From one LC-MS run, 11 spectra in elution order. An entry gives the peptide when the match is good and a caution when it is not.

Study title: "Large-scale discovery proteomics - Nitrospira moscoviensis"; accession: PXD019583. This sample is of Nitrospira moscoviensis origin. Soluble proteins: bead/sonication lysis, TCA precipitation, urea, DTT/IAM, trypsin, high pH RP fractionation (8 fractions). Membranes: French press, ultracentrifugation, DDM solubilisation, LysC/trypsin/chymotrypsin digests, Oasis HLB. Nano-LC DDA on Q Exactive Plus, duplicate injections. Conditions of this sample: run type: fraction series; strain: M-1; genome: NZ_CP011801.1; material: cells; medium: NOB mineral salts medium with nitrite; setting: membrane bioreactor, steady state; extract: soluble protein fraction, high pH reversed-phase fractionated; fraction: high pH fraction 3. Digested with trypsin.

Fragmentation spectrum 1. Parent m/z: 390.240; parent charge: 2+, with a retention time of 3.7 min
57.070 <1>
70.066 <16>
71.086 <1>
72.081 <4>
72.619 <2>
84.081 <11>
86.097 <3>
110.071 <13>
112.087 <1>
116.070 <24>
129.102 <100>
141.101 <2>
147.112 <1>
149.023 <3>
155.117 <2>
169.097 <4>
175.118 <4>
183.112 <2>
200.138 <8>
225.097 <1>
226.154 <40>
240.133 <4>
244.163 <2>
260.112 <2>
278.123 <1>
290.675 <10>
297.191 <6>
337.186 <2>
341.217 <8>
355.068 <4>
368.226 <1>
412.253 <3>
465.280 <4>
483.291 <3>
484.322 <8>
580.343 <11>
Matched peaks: y1 at 116.070, y2 at 244.163, y3 at 341.217, y4 at 412.253, y5 at 483.291, y6 at 580.343, y6++ at 290.675, b2 at 200.138, b3 at 297.191, b4 at 368.226, y2-H2O at 226.154, b2-NH3 at 183.112, int. PAA at 240.133, int. PAAP at 337.186, int. PAAPK at 465.280, imm(P) at 70.066, imm(K-NH3) at 84.081
Leading candidate: AKPAAPKP, probability 95%

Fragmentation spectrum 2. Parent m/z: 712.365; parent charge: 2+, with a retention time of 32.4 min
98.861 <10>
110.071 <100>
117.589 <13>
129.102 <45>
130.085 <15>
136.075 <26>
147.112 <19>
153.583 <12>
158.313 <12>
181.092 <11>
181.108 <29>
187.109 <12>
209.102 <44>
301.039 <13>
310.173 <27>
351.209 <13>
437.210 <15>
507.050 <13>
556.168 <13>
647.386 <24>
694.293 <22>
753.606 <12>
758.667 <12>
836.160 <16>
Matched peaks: y1 at 147.112, y2 at 310.173, b2 at 209.102, b8++ at 437.210, y1-H2O at 129.102, y1-NH3 at 130.085, a2 at 181.108, imm(H) at 110.071, imm(Y) at 136.075
Leading candidate: HAGILHEDLQYK, probability 55%

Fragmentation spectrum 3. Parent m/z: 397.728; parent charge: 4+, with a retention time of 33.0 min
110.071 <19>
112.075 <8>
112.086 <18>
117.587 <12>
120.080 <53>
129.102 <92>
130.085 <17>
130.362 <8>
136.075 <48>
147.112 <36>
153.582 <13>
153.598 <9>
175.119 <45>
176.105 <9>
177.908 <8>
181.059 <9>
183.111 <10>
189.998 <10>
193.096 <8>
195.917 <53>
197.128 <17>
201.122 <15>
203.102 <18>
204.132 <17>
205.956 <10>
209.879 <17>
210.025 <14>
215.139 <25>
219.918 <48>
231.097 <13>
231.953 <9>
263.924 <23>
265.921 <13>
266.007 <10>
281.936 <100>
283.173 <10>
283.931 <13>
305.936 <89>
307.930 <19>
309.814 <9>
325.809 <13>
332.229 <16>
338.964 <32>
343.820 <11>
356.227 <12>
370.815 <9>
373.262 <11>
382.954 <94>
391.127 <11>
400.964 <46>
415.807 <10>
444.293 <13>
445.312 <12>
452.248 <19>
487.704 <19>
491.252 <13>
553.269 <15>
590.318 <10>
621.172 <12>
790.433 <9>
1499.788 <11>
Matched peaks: y1 at 147.112, y2 at 204.132, y3 at 332.229, y4 at 445.312, y7 at 790.433, b3 at 356.227, y1-H2O at 129.102, y1-NH3 at 130.085
Leading candidate: VKQVTELTEDIKGK, probability 90%

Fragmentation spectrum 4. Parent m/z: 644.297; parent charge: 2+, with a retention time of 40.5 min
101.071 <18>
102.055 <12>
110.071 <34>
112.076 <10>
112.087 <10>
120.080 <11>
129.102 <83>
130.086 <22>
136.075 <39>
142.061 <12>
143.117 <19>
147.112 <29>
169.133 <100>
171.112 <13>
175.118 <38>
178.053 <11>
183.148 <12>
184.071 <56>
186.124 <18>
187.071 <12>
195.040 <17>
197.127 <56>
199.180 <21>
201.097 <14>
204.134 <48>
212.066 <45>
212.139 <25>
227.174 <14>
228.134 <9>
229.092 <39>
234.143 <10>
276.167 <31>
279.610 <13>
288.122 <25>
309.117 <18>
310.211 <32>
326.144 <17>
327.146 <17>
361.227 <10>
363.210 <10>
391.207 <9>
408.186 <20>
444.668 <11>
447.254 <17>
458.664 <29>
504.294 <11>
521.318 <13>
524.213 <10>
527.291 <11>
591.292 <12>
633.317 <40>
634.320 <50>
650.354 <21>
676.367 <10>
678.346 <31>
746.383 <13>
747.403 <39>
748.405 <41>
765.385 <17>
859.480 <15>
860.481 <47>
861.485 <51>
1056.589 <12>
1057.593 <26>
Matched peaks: -
Leading candidate: unknown

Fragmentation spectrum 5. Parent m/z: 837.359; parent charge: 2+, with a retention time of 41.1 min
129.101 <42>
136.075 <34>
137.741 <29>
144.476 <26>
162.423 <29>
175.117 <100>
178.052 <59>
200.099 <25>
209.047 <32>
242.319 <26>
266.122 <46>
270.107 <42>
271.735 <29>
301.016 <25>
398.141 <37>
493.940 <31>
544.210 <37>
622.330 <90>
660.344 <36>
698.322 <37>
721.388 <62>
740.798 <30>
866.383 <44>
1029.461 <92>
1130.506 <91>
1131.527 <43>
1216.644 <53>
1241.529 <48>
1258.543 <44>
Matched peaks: -
Leading candidate: none found

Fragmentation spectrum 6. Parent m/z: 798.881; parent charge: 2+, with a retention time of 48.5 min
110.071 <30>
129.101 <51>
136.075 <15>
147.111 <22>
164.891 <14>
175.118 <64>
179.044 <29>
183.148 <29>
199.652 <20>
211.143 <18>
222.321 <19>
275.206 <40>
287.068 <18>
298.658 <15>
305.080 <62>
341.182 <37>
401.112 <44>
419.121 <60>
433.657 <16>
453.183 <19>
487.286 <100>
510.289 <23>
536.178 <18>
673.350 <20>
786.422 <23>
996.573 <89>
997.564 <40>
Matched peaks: -
Leading candidate: no reliable match

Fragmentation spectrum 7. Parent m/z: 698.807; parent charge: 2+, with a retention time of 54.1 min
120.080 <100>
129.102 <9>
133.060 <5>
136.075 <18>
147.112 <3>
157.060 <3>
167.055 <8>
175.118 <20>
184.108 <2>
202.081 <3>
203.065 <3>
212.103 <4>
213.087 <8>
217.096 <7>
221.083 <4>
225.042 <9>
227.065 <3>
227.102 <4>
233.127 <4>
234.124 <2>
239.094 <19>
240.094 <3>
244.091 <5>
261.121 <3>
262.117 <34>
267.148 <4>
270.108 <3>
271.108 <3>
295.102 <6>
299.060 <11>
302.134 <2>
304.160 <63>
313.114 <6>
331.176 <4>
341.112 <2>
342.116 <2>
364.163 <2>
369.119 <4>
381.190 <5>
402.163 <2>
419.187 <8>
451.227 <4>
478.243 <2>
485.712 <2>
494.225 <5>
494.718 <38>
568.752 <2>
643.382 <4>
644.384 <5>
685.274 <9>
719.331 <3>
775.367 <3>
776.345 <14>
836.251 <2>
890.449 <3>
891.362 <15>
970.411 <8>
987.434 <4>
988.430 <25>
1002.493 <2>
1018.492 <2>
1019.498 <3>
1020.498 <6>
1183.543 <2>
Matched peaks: -
Leading candidate: unknown

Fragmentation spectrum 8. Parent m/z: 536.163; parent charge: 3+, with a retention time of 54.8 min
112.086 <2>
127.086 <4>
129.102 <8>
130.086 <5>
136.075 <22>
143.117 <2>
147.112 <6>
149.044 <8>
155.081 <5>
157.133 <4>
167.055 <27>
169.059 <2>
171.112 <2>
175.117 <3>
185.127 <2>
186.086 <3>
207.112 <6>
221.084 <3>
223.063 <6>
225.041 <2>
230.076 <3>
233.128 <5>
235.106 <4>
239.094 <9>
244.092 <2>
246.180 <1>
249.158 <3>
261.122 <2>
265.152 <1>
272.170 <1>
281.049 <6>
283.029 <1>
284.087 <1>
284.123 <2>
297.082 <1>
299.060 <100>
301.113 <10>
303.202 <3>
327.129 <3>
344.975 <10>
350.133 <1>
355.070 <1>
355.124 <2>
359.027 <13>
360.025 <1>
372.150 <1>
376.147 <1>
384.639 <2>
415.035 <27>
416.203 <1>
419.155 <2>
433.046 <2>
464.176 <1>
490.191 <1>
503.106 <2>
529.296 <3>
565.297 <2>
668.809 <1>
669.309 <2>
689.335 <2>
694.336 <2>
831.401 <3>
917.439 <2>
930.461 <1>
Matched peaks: -
Leading candidate: unknown

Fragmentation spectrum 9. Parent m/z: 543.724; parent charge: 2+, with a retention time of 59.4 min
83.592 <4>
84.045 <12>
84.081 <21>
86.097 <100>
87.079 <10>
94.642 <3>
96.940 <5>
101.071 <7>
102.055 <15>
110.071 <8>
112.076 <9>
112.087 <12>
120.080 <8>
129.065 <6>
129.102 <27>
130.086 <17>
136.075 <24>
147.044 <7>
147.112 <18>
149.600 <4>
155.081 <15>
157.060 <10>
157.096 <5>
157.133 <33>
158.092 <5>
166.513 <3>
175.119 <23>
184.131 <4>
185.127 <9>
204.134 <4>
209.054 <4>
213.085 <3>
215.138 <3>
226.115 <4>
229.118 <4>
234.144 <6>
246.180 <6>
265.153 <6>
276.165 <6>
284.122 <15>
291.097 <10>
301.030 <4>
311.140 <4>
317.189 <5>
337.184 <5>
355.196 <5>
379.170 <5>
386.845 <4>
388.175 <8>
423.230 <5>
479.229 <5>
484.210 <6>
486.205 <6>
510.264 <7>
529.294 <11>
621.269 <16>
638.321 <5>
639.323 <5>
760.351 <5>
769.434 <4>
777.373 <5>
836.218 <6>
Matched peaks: -
Leading candidate: no confident match

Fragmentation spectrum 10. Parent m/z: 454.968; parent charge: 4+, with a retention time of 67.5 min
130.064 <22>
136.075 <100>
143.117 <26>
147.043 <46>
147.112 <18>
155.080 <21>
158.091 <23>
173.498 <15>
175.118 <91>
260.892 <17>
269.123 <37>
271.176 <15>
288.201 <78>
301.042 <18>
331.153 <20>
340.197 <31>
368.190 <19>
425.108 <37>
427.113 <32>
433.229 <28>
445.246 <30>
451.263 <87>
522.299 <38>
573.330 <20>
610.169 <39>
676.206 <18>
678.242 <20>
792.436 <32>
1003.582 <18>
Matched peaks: -
Leading candidate: unidentified

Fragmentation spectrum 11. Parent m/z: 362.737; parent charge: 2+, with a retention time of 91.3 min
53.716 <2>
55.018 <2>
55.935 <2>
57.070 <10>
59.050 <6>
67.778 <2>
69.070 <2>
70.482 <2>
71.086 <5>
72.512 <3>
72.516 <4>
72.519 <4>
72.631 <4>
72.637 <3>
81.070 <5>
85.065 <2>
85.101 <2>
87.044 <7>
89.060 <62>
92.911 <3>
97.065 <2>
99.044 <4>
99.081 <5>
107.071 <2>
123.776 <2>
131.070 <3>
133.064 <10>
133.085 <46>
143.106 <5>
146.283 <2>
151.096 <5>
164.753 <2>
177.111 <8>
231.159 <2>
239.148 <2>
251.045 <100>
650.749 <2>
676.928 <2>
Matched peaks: -
Leading candidate: none found